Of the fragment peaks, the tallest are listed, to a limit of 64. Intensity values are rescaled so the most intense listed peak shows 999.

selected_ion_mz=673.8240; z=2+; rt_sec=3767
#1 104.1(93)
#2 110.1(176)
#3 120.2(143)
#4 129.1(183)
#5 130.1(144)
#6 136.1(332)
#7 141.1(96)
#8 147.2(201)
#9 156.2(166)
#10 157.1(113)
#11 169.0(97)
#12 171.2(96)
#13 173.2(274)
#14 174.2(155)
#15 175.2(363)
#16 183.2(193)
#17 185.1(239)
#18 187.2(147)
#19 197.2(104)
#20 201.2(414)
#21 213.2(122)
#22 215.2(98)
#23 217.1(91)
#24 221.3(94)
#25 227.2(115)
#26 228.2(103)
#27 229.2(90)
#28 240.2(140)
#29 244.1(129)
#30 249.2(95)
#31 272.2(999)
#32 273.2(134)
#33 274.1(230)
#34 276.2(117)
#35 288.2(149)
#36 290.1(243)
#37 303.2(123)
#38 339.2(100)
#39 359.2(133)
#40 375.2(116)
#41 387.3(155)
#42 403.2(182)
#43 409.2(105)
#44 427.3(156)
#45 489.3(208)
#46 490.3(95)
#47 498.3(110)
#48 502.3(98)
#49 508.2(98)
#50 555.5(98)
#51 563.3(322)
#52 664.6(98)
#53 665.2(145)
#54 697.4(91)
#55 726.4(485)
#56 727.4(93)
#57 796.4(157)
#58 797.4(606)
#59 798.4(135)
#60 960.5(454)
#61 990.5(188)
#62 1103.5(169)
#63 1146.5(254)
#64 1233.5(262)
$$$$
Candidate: ISGEYAYGW[+31.9898]LR
Confidence: fairly high, 90%
Modifications: dioxidation on W9 | Elemental formula: C62H87N15O19 | Theoretical neutral mass: 1345.6303 Da | Bond coverage: 8 of 10 | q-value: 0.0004 | Measured neutral mass: 1345.633 Da
What each peak is: 136.1 (Y immonium), 173.2 (a2), 175.2 (y1), 183.2 (b2-H2O), 201.2 (b2), 240.2 (b3-H2O), 288.2 (y2), 359.2 (a4), 387.3 (b4), 489.3 (y3-NH3), 563.3 (y4), 726.4 (y5), 727.4 (y5 isotope), 797.4 (y6), 798.4 (y6 isotope), 960.5 (y7), 1146.5 (y9), 1233.5 (y10)

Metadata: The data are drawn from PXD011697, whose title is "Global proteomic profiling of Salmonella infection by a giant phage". The sample was prepared from Salmonella phage SPN3US. Sample conditions: material: cells; medium: M9CA medium with glucose. The peptides result from digestion with trypsin. Spectrometer: Orbitrap Fusion Lumos. MS2 resolution: low (0.5 m/z tolerance).